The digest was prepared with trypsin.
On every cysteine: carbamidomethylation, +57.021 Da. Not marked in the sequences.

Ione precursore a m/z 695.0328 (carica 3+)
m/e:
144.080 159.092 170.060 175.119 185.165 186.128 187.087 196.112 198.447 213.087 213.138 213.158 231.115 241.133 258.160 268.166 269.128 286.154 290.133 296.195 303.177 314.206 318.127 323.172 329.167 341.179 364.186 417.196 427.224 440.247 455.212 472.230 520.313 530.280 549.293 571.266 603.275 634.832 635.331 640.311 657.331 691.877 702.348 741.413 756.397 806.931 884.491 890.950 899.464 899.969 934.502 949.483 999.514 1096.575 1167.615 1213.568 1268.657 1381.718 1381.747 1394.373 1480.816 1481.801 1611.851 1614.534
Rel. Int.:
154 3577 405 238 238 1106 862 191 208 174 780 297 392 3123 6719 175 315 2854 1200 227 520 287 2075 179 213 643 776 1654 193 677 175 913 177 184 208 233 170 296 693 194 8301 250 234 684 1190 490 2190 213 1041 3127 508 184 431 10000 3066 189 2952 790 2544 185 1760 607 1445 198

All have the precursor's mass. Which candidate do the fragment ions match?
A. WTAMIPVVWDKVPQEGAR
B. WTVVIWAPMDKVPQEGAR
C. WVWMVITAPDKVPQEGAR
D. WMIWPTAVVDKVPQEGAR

Option C, WVWMVITAPDKVPQEGAR.

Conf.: 99%
Assigned peaks: immonium W at 159.092, y1 at 175.119, int. VI-CO at 185.165, int. PD at 213.087, int. VI at 213.158, int. MV at 231.115, a2 at 258.160, b2 at 286.154, int. WM-CO at 290.133, int. VIT-H2O at 296.195, y3 at 303.177, int. VIT at 314.206, int. WM at 318.127, y6^2+ at 329.167, int. PDK at 341.179, int. VWM at 417.196, int. PDKV at 440.247, b3 at 472.230, int. WMVI at 530.280, b4 at 603.275, y12^2+ at 634.832, y6-NH3 at 640.311, y6 at 657.331, b5 at 702.348, y7 at 756.397, y8 at 884.491, b15^2+ at 890.950, y16^2+ at 899.464, y9 at 999.514, y10 at 1096.575, y11 at 1167.615, y12 at 1268.657, y13 at 1381.747, y14 at 1480.816, y15 at 1611.851